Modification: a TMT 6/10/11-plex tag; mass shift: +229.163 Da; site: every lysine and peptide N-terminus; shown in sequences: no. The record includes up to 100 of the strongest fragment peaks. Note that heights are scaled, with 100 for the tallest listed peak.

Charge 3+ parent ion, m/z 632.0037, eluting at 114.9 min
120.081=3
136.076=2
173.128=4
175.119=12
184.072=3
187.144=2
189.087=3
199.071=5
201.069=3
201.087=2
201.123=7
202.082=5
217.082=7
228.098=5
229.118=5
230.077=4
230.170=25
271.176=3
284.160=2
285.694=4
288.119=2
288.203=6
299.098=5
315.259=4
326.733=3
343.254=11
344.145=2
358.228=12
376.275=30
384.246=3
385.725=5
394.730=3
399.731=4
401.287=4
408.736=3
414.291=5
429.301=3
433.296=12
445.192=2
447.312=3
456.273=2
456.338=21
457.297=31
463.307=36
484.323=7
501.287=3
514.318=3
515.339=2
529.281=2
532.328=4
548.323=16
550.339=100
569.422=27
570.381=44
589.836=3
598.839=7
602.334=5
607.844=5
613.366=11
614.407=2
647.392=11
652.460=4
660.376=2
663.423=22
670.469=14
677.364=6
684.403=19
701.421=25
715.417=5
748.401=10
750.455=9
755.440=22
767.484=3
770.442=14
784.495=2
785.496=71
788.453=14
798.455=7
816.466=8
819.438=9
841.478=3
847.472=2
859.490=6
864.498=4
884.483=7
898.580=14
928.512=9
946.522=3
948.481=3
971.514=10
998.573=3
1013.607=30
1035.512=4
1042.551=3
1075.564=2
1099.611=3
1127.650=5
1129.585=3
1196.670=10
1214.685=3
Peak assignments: {"y1": 175.119, "tag ion": 230.170, "y2-NH3": 271.176, "internal ASE": 288.119, "y2": 288.203, "b1": 358.228, "y3": 401.287, "a2": 429.301, "b2": 457.297, "y4-CH4SO": 484.323, "y4": 548.323, "b3": 570.381, "y5-CH4SO": 613.366, "y5": 677.364, "y6-CH4SO": 684.403, "b4": 701.421, "y6": 748.401, "y7-CH4SO": 755.440, "b5-H2O": 770.442, "b5": 788.453, "y7": 819.438, "b6-H2O": 841.478, "b6": 859.490, "y8-CH4SO": 884.483, "b7-H2O": 928.512, "b7": 946.522, "y8": 948.481, "y9-CH4SO": 971.514, "y9": 1035.512, "y10-CH4SO": 1042.551, "b8": 1075.564, "b9-NH3": 1129.585}
Best match: QVLMSASEAAEM[Oxidation]ILR - 0.99
Modifications: oxidation on M12; Bond coverage: 14 of 14; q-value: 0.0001; Organism: Drosophila melanogaster; Residues whose order the peaks leave open: none

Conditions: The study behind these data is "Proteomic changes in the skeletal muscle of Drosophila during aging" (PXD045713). The sample originates from Drosophila melanogaster. The study asks how the skeletal muscle proteome of Drosophila changes with age, as part of work on the ubiquitin-conjugating enzyme UBE2D/eff in proteostasis. Thoraces from young (1-week) and old (8-week) male w1118 flies (5 biological replicates each) were TMT-labelled, pooled and fractionated, so every run holds all samples. Recorded for this sample: run type: fraction series; strain: w1118; material: thorax (skeletal muscle), male; mixed conditions: age 1 week and 8 weeks; fraction: 6. Digestion was done with trypsin. Precursors were fragmented using HCD; instrument: Orbitrap Fusion.